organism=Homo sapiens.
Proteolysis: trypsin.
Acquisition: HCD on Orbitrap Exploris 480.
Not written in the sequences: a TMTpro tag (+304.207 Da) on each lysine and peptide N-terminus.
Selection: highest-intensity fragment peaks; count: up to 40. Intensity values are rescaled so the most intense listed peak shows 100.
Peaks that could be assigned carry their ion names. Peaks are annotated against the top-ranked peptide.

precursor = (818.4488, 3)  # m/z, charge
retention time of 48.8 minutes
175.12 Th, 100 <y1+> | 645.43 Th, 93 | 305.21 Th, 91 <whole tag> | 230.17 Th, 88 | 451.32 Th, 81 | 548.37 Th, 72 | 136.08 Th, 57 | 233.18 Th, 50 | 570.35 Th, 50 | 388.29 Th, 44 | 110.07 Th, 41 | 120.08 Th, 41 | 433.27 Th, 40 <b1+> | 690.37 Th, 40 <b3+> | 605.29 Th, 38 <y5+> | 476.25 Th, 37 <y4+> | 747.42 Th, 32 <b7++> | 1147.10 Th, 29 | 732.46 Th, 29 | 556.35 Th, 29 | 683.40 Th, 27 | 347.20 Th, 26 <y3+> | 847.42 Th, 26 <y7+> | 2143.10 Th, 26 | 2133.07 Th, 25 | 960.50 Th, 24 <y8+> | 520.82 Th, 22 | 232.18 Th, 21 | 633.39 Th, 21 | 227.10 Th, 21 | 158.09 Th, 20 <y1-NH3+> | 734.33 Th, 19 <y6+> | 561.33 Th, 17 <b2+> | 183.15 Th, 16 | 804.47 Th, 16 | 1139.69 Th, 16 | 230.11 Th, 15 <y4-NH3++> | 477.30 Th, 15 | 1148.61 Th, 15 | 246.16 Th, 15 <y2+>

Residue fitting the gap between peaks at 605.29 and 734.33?
The step is 129.04; glutamate (E) has residue mass 129.04 and matches it.

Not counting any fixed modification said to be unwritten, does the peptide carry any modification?
Nope.

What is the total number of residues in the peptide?
Peptide length = 15 residues.

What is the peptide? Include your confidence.
- QQEIEEKLIEEETAR (prob. 0.99)

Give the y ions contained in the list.
y1, y2, y3, y4, y5, y6, y7 and y8.

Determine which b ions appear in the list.
b1, b2, b3 and b7.

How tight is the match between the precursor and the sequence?
The theoretical value, m/z 818.4508, yields a relative error of -2.5 ppm.